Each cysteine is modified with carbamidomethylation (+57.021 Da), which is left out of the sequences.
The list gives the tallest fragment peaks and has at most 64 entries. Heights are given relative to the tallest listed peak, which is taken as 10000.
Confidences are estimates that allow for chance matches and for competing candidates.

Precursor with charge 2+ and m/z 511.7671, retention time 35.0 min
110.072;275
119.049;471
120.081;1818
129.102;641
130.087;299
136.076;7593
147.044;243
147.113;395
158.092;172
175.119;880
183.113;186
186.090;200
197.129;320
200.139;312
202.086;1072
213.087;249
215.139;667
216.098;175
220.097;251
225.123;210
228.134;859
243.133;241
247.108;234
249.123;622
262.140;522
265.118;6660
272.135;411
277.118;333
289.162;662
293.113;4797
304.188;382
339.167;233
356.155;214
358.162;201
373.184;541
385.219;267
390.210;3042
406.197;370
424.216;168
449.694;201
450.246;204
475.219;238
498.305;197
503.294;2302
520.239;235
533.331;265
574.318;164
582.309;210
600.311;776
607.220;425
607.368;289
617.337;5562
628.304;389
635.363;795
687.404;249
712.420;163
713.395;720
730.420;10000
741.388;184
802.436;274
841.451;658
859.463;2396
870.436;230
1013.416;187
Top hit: YELNITNR
Assignment confidence: very strong
Modifications: none
Formula: C44H71N13O15
Error: +0.4 ppm
Bonds covered: 7 of 7
Source protein: Serpin B13 (SERPINB13, Q9UIV8)
Species: Homo sapiens
Neutral mass: 1021.520 Da
Residues the ladder does not order: none
Ions assigned:
y1 175.119
y2 289.162
y3 390.210
y4 503.294
y5 617.337
y6 730.420
y7 859.463
b2 293.113
b3 406.197
b4 520.239
y1-NH3 158.092
y2-NH3 272.135
y3-NH3 373.184
y5-NH3 600.311
y6-NH3 713.395
y7-H2O 841.451
a2 265.118
int. IT-H2O 197.129
int. LN-CO 200.139
int. IT 215.139
int. TN 216.098
int. EL-H2O 225.123
int. LN 228.134
int. EL 243.133
imm. Y 136.076

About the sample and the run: The sample analysed here came from Homo sapiens. Frag. method: HCD.